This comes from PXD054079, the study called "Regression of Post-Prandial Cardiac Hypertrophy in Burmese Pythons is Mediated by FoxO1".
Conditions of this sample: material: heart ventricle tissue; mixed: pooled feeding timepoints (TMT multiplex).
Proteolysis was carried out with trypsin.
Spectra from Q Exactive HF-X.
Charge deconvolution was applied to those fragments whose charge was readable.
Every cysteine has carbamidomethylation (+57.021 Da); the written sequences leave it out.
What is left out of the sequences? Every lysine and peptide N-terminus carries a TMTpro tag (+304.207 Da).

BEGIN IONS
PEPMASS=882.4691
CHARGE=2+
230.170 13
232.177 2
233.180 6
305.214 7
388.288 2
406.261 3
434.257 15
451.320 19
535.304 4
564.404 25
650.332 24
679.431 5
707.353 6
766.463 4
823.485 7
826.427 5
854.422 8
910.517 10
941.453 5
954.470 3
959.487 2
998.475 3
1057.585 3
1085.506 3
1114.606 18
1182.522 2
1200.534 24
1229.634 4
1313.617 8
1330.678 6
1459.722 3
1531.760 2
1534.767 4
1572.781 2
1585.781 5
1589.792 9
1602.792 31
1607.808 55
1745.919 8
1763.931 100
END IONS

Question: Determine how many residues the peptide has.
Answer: 11 residues in total.

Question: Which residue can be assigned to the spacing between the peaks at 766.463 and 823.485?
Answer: The interval measures 57.022 and matches glycine (G), residue mass 57.021.

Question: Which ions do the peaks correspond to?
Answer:
y1 451.32
y2 564.40
y3 679.43
y4 766.46
y5 823.49
y6 910.52
y7 1057.59
y8 1114.61
y9 1229.63
y10 1330.68
b1 434.26
b2 535.30
b3 650.33
b4 707.35
b5 854.42
b6 941.45
b7 998.48
b8 1085.51
b9 1200.53
b10 1313.62
b9-18 1182.52
a1 406.26
a5 826.43
prec 1763.93
intact tag 305.21

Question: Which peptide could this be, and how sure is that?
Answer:
- ETDGFSGSDLK | 0.99

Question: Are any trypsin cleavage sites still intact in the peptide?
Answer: The peptide contains none.

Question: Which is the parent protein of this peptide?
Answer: Outer mitochondrial transmembrane helix translocase (ATAD1, A0A9F2KU44), residues 165 to 175.

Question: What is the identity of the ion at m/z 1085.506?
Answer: m/z 1085.506 is identified as b8, representing the first 8 residues (ETDGFSGS), charge 1+.